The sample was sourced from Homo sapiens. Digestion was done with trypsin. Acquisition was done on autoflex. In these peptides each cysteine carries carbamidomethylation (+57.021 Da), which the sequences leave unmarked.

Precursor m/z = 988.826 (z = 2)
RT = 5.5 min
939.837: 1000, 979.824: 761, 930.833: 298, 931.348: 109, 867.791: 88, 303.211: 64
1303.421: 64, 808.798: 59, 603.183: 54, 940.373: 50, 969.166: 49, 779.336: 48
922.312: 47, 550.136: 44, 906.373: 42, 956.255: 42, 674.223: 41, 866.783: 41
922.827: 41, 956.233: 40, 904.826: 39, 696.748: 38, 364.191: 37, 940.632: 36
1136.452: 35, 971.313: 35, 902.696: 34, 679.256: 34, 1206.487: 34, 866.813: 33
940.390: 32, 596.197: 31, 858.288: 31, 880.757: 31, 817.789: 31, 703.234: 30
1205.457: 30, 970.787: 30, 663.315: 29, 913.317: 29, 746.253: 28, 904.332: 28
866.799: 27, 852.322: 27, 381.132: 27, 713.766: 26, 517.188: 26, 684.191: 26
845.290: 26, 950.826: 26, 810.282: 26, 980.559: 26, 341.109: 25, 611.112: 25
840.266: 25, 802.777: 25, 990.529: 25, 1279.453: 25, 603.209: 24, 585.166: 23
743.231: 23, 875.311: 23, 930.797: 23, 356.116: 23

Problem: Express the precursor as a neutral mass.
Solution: Neutral mass: 1975.637 Da; formula: (m/z − 1.00728) × 2.

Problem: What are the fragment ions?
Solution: 303.211 is y2, 585.166 is b5-H2O, 603.183 is b5, 674.223 is b6, 743.231 is b7-H3PO4, 817.789 is y14-H3PO4^2+, 858.288 is b8-H3PO4, 866.799 is y14^2+, 875.311 is y15-H3PO4^2+, 906.373 is y7, 939.837 is precursor-H3PO4^2+, 956.255 is b8, 979.824 is precursor-H2O^2+, 1136.452 is y9, 1205.457 is y10-H3PO4, 1303.421 is y10

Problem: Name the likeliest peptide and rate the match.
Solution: EDENDAS(+79.97)DDEDDDEKR, 0.99

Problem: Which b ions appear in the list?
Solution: b5, b6 and b8.

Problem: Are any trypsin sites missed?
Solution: The chain stayed uncut after K15, which makes 1.

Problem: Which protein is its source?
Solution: PAX3- and PAX7-binding protein 1 (PAXBP1, Q9Y5B6), residues 256 to 271.

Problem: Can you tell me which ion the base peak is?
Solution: m/z 939.837 is due to precursor-H3PO4^2+, that is, the whole peptide after loss of phosphoric acid.